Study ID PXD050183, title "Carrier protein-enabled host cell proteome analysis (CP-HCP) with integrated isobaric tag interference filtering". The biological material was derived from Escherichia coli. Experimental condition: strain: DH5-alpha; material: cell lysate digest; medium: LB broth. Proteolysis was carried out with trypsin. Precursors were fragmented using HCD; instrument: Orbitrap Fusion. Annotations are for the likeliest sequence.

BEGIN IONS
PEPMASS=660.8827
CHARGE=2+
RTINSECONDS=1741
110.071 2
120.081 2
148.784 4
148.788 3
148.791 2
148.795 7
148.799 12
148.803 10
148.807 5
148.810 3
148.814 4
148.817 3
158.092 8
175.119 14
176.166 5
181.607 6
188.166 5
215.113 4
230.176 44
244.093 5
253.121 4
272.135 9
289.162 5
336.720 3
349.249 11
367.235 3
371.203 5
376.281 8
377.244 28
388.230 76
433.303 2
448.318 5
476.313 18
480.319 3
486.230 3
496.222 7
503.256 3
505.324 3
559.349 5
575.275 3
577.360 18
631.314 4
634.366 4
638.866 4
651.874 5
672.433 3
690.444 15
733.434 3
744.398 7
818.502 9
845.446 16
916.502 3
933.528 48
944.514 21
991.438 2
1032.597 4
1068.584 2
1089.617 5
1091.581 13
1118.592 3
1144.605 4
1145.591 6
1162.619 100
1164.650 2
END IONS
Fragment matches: 175.119 y1 +R; 289.162 y3 +GG; 388.230 y4 +V; 503.256 y5 +D; 631.314 y6 +Q; 744.398 y7 +L; 845.446 y8 +T; 944.514 y9 +V; 377.244 b1 +[TMT6plex]-F; 476.313 b2 +V; 577.360 b3 +T; 690.444 b4 +L; 818.502 b5 +Q; 933.528 b6 +D; 1032.597 b7 +V; 1089.617 b8 +G; 158.092 y1-17; 215.113 y2-17; 272.135 y3-17; 371.203 y4-17; 486.230 y5-17; 559.349 b3-18; 672.433 b4-18; 916.502 b6-17; 349.249 a1; 448.318 a2; 651.874 p-18^2+; 244.093 internal-QD; 120.081 immonium F
Best match: [TMT6plex]-FVTLQDVGGR
Chance of being right: 99%
Alternatives: n/a
Precursor error: +8.2 ppm; Share of listed intensity explained: 55%; Bonds covered: 9 of 9; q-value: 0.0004; Peptide ends: one end was not made by the enzyme